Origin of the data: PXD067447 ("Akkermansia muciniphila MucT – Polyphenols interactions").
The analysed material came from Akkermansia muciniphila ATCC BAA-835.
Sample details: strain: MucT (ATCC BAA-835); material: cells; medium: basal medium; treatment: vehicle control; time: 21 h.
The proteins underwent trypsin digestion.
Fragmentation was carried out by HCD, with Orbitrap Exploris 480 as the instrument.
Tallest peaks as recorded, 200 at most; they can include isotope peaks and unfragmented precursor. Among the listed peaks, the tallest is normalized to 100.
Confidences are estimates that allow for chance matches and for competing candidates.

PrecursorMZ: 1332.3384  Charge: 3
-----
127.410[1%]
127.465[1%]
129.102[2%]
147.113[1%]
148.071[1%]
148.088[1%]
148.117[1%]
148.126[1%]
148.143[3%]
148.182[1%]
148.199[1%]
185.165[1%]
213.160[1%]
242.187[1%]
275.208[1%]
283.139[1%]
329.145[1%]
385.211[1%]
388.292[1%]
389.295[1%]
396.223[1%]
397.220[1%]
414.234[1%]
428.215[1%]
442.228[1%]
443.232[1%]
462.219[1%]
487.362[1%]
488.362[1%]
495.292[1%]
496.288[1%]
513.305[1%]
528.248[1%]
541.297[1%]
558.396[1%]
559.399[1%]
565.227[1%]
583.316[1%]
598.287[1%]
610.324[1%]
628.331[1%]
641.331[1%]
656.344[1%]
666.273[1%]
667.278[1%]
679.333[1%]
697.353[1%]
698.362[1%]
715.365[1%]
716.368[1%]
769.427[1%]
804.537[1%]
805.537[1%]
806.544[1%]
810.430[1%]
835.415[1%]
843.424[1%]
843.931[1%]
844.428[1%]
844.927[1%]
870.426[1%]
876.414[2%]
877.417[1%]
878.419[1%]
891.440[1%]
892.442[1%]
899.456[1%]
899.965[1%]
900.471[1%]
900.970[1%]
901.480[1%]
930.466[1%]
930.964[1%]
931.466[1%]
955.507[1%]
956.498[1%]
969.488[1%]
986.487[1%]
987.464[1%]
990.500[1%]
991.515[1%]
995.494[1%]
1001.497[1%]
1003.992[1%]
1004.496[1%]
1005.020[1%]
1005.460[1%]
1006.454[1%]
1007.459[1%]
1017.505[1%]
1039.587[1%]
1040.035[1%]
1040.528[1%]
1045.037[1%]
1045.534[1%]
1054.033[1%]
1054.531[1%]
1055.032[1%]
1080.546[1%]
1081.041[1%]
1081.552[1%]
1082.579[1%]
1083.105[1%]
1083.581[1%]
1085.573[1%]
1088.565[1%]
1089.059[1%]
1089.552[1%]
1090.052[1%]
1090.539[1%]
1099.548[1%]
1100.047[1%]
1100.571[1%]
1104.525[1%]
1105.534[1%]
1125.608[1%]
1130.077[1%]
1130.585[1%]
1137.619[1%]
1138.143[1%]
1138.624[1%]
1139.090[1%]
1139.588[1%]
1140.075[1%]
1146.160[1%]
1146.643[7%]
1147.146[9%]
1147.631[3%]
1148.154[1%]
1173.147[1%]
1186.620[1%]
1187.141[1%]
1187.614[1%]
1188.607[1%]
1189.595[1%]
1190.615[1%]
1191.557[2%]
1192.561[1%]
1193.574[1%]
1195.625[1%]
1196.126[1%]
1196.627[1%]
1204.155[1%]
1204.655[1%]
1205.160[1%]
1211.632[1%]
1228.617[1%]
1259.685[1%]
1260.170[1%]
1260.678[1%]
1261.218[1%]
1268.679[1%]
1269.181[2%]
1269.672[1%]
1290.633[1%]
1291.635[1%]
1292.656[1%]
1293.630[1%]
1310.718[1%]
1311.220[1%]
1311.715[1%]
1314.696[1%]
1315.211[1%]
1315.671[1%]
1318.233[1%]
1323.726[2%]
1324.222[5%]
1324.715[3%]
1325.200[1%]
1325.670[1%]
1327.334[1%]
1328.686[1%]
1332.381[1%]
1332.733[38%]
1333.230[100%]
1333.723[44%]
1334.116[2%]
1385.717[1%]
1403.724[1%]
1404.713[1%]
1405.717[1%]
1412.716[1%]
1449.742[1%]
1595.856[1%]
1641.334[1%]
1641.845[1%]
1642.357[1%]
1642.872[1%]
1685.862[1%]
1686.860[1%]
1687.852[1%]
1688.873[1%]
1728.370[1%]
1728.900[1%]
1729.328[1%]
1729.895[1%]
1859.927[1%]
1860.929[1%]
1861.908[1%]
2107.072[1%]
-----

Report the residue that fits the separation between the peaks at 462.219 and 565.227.
The spacing of 103.008 matches cysteine (C), whose residue mass is 103.009.

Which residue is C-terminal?
K, that is, lysine.

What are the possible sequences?
VLGDGVSSPSSIELAEKPAMEVLPGQLVSVEPITCGEEK (prob. 90%)

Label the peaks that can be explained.
mz,ion
876.414,y8+
1191.557,y11+
129.102,y1-H2O+
843.931,y16++ M+1
1685.862,y16+
1192.561,y11+ M+1
1686.860,y16+ M+1
1005.460,y9+
877.417,y8+ M+1
1195.625,b24-NH3++
1196.126,b24-NH3++ M+1
843.424,y16++
844.428,y16++ M+2
1290.633,y12+
1291.635,y12+ M+1
1687.852,y16+ M+2
495.292,int. PGQLV
283.139,int. PGQ
541.297,b6+
242.187,a3+
396.223,int. LPGQ
185.165,a2+
513.305,a6+
697.353,b8-H2O+
1090.539,b22-NH3++
878.419,y8+ M+2
1193.574,y11+ M+2
442.228,b5+
900.471,y17++ M+1
666.273,y6+
1099.548,b12+
1005.020,y19-H2O++
1104.525,y10+
1196.627,b24-NH3++ M+2
641.331,int. PAMEVL
1105.534,y10+ M+1
628.331,b7+
147.113,y1+
1403.724,y13+
715.365,b8+
900.970,y17++ M+2
1228.617,b13+
213.160,b2+
329.145,int. GDGV
891.440,y17-NH3++
844.927,y16++ M+3
528.248,int. PAMEV
385.211,b4+
414.234,a5+
899.965,y17++
698.362,b8-H2O+ M+1
987.464,y9-H2O+
565.227,y5+
716.368,b8+ M+1
986.487,b11+
667.278,y6+ M+1
610.324,b7-H2O+
1385.717,y13-H2O+
462.219,y4+
1412.716,b15+
443.232,b5+ M+1
899.456,b10+

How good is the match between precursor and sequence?
Against the calculated m/z of 1332.3462, the error is -5.8 ppm.

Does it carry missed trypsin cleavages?
None were missed.